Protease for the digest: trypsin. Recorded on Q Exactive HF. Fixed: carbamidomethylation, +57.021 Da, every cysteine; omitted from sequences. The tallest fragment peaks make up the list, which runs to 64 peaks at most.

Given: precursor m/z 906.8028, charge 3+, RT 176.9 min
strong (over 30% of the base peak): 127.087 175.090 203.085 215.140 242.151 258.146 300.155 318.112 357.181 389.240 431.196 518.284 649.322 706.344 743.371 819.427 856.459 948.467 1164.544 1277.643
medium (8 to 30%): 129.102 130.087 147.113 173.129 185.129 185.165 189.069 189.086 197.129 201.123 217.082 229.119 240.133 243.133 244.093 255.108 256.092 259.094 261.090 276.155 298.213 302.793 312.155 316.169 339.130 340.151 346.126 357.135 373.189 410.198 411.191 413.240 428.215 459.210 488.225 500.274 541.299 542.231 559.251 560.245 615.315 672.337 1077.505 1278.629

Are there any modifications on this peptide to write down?
Modifications to report: none.

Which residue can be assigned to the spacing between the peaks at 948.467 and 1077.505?
Subtraction gives 129.038, which matches the residue mass of glutamate (E) (129.043).

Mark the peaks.
- 147.113: y1 +K
- 276.155: y2 +E
- 389.240: y3 +L
- 518.284: y4 +E
- 649.322: y5 +M
- 706.344: y6 +G
- 819.427: y7 +I
- 948.467: y8 +E
- 1077.505: y9 +E
- 1164.544: y10 +S
- 203.085: b2 +AM
- 316.169: b3 +L
- 559.251: b5 +QD
- 672.337: b6 +I
- 743.371: b7 +A
- 856.459: b8 +I
- 129.102: y1-H2O
- 130.087: y1-NH3
- 258.146: y2-H2O
- 500.274: y4-H2O
- 542.231: b5-NH3
- 175.090: a2
- 173.129: TV-CO internal
- 185.129: IA internal
- 189.069: GM internal
- 189.086: SE-CO internal
- 197.129: LT-H2O internal
- 201.123: TV internal
- 215.140: LT internal
- 217.082: SE internal
- 229.119: DI internal
- 242.151: LQ internal
- 243.133: EI internal
- 244.093: QD internal
- 259.094: EE internal
- 261.090: ME internal
- 298.213: IAI internal
- 300.155: DIA internal
- 318.112: GME internal
- 346.126: SEE internal
- 373.189: MLQ internal
- 413.240: DIAI internal
- 428.215: QDIA internal
- 431.196: EIGM internal
- 459.210: ISEE internal

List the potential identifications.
{"AMLQDIAILTNGTVISEEIGMELEK": "confident"}

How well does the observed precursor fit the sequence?
Calculated m/z: 906.8028; error: -0.1 ppm.

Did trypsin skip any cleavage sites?
None were missed.

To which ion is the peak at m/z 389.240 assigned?
m/z 389.240 is due to y3, that is, the last 3 residues (LEK), charge 1+.

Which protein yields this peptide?
Chaperonin GroEL (groEL, B4EXE2, Proteus mirabilis), residues 287 to 311.